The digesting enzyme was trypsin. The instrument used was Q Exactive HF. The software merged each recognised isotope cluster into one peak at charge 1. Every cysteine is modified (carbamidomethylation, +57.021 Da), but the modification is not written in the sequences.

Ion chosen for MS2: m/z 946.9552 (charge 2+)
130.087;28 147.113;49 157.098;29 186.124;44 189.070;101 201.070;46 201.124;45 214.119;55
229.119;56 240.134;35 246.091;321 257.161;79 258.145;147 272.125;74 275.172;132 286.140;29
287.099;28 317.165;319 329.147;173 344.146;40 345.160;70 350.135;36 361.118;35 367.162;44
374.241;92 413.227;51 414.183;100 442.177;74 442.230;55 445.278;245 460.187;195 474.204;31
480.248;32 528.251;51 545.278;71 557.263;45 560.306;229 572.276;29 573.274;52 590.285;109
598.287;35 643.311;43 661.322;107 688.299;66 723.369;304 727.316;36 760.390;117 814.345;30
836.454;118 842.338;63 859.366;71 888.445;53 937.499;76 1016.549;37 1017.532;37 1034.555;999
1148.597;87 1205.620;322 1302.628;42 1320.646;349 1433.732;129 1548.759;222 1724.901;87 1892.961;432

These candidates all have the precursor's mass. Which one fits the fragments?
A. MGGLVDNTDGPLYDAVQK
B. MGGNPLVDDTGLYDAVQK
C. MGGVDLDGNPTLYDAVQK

C = MGGVDLDGNPTLYDAVQK. b and y ions matched: 11 for A, 9 for B and 21 for C.

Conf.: almost certain
Fragment matches:
130.09: y1-NH3
147.11: y1
157.10: int GV
189.07: b2
201.12: int DL-CO
214.12: int GGV
229.12: int DL
246.09: b3
257.16: y2-H2O
258.15: y2-NH3
272.13: int GVD
275.17: y2
286.14: int LDG
287.10: int DGN
317.17: a4
329.15: int GGVD
344.15: int DLD
345.16: b4
350.14: int YDA
374.24: y3
442.18: b5-H2O
445.28: y4
460.19: b5
545.28: a6
560.31: y5
573.27: b6
590.29: int PTLYD
661.32: int PTLYDA
688.30: b7
723.37: y6
727.32: b8-H2O
836.45: y7
842.34: b9-NH3
859.37: b9
937.50: y8
1016.55: y9-H2O
1017.53: y9-NH3
1034.56: y9
1148.60: y10
1205.62: y11
1302.63: y12-H2O
1320.65: y12
1433.73: y13
1548.76: y14